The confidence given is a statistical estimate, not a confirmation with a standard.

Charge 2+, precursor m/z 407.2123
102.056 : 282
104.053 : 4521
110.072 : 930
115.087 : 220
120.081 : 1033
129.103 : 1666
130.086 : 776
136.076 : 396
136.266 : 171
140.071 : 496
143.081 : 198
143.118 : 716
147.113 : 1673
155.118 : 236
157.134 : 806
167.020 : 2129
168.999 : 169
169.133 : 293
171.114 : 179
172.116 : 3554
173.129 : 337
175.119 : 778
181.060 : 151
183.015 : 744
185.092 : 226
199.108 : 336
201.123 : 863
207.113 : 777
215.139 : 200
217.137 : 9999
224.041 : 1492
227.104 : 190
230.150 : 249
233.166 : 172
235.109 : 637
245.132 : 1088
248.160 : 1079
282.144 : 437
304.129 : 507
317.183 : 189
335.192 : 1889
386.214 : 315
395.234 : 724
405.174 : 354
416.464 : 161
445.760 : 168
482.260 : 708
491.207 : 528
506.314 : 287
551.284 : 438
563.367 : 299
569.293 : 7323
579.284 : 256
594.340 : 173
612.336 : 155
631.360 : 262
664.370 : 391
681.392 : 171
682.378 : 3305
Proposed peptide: MLSFSTK, probability 99%
PTMs: none | Chemical formula: C36H60N8O11S | Calculated monoisotopic mass: 812.4102 Da | Matched intensity: 66% | Protein: Phosphate acetyltransferase (pta, P39646) | Measured neutral mass: 812.410 Da | Termini: one end was not made by the enzyme | Residues the ladder does not order: none
Ions assigned: immonium M = 104.053 | immonium F = 120.081 | y1-H2O = 129.103 | y1-NH3 = 130.086 | y1 = 147.113 | internal LS-CO = 173.129 | internal LS = 201.123 | internal SF-CO = 207.113 | a2 = 217.137 | y2-H2O = 230.150 | internal SF = 235.109 | b2 = 245.132 | y2 = 248.160 | y3-H2O = 317.183 | y3 = 335.192 | y4 = 482.260 | y5-H2O = 551.284 | y5 = 569.293 | y6-H2O = 664.370 | y6 = 682.378

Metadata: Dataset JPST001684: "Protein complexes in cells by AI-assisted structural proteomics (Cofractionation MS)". Sample source (organism): Bacillus subtilis subsp. subtilis str. 168. Sample conditions: strain: 168. The peptides result from digestion with trypsin. Tandem mass spectra were obtained on Q Exactive.